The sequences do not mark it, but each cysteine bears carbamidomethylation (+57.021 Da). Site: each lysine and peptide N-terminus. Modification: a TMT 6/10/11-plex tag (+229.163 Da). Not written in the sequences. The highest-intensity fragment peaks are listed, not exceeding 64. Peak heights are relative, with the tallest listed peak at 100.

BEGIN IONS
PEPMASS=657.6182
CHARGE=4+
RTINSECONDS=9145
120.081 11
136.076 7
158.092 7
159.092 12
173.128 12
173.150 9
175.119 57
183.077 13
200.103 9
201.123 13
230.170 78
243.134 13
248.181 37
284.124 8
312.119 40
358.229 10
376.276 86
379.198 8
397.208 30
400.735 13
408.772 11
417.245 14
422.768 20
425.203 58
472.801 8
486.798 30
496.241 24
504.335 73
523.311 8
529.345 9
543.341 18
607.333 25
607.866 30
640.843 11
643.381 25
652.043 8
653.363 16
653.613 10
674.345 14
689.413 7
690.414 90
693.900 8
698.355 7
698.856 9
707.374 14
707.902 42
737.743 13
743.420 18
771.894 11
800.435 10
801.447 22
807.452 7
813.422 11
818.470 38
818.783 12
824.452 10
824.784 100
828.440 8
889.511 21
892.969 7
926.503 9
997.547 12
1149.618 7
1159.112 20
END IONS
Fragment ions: 158.092 is y1-NH3, 175.119 is y1, 230.170 is tag ion, 358.229 is b1, 417.245 is y3, 422.768 is b3++, 486.798 is b4++, 543.341 is b5++, 607.333 is y10++, 607.866 is b6++, 643.381 is b7++, 652.043 is b13+++, 653.363 is prec-NH3++++, 653.613 is prec-NH3++++ iso1, 674.345 is y5, 698.856 is y12-NH3++, 707.374 is y12++, 707.902 is b8++, 737.743 is b15+++, 743.420 is b9++, 771.894 is y13++, 807.452 is b10++, 813.422 is y6-NH3, 828.440 is y14++, 926.503 is y7-NH3, 997.547 is y8-NH3
Possible identities: {"QKEQLEAEAQALRQELER": 0.99}
Modified residues: only the fixed ones; Formula: C106[13C]8H193N31[15N]2O37; Calculated monoisotopic mass: 2626.4444 Da; Error: -0.3 ppm; Intensity explained: 37%; Organism: Homo sapiens; Order not shown by the fragments: K2-E3, A11-R13, Q14-E15, L16-E17

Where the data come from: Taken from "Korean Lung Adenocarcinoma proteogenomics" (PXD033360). The sample was sourced from Homo sapiens. Conditions of this sample: material: lung tissue; clinical group: never-smoker lung adenocarcinoma without EGFR or ALK alteration; extract: tryptic peptides, high-pH reversed-phase fraction, global proteome; fraction: 7. Protease: trypsin. Spectra from Q Exactive, fragmentation method HCD.